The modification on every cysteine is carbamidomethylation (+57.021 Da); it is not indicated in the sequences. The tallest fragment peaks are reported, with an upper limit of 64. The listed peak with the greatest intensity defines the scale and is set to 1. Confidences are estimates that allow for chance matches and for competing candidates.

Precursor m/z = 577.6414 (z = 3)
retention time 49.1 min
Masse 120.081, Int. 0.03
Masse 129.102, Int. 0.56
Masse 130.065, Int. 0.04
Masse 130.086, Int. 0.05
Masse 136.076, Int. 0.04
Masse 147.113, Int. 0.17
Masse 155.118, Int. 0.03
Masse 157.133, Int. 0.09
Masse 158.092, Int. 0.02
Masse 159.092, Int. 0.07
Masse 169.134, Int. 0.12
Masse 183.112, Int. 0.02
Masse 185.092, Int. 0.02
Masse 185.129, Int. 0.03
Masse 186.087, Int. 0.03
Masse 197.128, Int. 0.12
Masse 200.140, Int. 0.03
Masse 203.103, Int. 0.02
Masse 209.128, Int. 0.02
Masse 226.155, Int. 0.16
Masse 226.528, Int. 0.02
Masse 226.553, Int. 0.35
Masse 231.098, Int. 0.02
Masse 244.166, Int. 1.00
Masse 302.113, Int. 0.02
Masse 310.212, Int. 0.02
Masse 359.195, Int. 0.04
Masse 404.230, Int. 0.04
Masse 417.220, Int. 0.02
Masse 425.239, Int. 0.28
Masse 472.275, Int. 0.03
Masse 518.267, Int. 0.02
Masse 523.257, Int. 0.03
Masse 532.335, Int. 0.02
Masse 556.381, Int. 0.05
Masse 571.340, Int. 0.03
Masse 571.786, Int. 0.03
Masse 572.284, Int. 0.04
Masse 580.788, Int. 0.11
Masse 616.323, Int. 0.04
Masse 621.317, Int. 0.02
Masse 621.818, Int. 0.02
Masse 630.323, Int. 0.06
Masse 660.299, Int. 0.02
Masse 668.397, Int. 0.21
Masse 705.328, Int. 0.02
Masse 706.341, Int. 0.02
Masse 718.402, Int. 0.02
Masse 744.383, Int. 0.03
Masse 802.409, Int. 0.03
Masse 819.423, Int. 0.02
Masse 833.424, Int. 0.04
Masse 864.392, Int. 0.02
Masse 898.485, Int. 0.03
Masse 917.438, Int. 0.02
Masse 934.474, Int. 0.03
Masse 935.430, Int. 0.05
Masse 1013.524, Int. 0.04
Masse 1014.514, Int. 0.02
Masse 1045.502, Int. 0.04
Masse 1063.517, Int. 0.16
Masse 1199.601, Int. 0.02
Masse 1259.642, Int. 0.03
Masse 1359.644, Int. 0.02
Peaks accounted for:
147.113 y1+
244.166 y2+
359.195 y3+
472.275 y4+
571.340 y5+
668.397 y6+
898.485 y8+
1013.524 y9+
1199.601 y10+
200.140 b2+
404.230 b4+
532.335 b5+
718.402 b6+
833.424 b7+
417.220 b7++
934.474 b8+
1063.517 b9+
580.788 b10++
1259.642 b11+
630.323 b11++
744.383 b13++
129.102 y1-H2O+
130.086 y1-NH3+
226.155 y2-H2O+
183.112 b2-NH3+
120.081 b3-H2O++
917.438 b8-NH3+
1045.502 b9-H2O+
523.257 b9-H2O++
571.786 b10-H2O++
572.284 b10-NH3++
621.317 b11-H2O++
621.818 b11-NH3++
169.134 int PV-CO
197.128 int PV
203.103 int TE-CO
231.098 int TE
302.113 int WD
310.212 int PVI
425.239 int PVID
159.092 W immonium
Best hit: KAGFKWDTEPVIDPK
P(correct): 99%
Runners-up: none
Modified residues: none; Chemical formula: C81H123N19O23; Matched intensity: 79%; Bond coverage: 12 of 14; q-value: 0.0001; Protein match: ABC-type dipeptide transport system, periplasmic component (Ferpe_1462, H9UDD8); Protein positions: 401-415; Taxon: Fervidobacterium pennivorans

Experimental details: Sample organism: Fervidobacterium pennivorans DSM 9078. Conditions of this sample: strain: DSM 9078; genome: CP003260. Enzyme used for proteolysis: trypsin. Acquisition was done on Orbitrap Exploris 480.